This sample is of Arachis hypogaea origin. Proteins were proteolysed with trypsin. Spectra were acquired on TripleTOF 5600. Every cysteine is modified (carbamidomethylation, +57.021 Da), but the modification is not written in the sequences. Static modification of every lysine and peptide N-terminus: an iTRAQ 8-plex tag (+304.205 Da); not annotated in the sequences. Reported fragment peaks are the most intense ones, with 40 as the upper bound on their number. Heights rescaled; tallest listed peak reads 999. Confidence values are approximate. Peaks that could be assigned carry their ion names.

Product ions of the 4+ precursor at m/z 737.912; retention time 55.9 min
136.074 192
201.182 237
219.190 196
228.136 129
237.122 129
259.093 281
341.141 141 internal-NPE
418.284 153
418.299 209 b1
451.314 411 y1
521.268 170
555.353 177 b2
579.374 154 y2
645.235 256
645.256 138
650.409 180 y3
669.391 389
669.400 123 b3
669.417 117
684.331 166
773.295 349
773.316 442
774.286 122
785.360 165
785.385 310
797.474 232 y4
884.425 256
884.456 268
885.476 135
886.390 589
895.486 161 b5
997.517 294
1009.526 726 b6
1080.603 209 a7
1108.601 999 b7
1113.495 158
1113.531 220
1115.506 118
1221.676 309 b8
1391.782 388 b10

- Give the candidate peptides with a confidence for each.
  - IHNPENVLLGFLGGSEGLFAQK [almost certain]

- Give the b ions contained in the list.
  b1, b2, b3, b5, b6, b7, b8 and b10.

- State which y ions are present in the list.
  y1, y2, y3 and y4.

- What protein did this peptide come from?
  Pyrophosphate--fructose 6-phosphate 1-phosphotransferase subunit alpha (PFP-ALPHA, A0A445B0R4), residues 149 to 170.

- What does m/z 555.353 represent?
  m/z 555.353 is labelled b2, which refers to the first 2 residues (IH), charge 1+.